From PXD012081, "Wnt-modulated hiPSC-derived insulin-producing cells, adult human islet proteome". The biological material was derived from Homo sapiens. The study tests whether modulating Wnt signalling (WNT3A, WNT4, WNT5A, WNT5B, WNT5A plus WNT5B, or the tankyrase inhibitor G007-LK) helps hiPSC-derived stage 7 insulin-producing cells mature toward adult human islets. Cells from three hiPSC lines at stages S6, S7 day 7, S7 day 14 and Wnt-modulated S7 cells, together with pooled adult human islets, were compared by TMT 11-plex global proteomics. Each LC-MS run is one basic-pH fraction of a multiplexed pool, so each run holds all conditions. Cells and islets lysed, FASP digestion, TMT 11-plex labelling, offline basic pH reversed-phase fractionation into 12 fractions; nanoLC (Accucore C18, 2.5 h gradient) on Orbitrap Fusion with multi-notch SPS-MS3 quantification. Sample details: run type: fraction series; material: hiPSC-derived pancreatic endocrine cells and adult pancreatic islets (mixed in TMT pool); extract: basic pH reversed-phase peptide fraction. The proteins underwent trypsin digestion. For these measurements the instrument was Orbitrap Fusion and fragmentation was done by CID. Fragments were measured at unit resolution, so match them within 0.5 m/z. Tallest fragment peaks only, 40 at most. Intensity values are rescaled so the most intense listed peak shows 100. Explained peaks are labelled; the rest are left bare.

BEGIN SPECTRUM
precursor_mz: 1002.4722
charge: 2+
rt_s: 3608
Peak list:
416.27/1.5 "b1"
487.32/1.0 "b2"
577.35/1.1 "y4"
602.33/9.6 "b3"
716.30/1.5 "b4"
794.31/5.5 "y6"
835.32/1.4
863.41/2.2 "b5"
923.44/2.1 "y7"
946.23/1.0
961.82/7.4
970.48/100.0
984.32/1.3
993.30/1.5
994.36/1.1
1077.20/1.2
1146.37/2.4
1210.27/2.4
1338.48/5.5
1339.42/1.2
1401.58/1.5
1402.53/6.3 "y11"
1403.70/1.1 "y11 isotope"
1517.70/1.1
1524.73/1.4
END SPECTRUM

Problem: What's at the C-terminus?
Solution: K = lysine.

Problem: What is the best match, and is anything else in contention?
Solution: (tmt)-WADNFM(ox)AEGC(cam)GGSK(tmt) - almost certain

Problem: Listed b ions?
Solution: b1, b2, b3, b4 and b5.

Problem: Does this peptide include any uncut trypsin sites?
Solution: It has none.

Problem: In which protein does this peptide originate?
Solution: Solute carrier family 35 member F6 (SLC35F6, Q8N357), residues 27 to 40.